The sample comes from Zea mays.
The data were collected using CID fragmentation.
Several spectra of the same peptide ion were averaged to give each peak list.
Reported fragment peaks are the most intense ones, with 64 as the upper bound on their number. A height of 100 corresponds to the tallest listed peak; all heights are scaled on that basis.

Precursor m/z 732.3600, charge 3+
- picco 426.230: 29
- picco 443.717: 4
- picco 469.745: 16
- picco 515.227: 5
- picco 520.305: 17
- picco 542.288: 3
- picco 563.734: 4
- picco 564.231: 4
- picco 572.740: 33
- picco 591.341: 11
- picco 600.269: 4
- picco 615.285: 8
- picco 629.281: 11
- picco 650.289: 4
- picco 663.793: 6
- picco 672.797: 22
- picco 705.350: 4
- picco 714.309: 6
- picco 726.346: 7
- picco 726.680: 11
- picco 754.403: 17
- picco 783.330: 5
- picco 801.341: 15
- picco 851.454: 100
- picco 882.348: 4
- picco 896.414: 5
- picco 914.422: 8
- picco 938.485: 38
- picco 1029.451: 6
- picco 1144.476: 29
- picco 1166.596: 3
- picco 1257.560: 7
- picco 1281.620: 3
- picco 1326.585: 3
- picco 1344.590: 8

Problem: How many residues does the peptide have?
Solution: A total of 19 residues.

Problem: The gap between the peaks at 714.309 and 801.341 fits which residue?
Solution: The gap amounts to 87.032; the matching residue is serine (S) at residue mass 87.032.

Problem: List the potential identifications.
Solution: YVEHANSIDDLSPYAPLYK (secure)

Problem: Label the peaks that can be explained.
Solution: 426.230 is y7++, 469.745 is y8++, 515.227 is b9++, 520.305 is y4, 542.288 is internal-PYAPL, 563.734 is b10-H2O++, 564.231 is b10-NH3++, 572.740 is b10++, 591.341 is y5, 600.269 is b5, 629.281 is b11++, 663.793 is b12-H2O++, 672.797 is b12++, 705.350 is internal-PYAPLY, 714.309 is b6, 726.346 is p-H2O+++, 726.680 is p-NH3+++, 754.403 is y6, 783.330 is b7-H2O, 801.341 is b7, 851.454 is y7, 896.414 is b8-H2O, 914.422 is b8, 938.485 is y8, 1029.451 is b9, 1144.476 is b10, 1166.596 is y10, 1257.560 is b11, 1281.620 is y11, 1326.585 is b12-H2O, 1344.590 is b12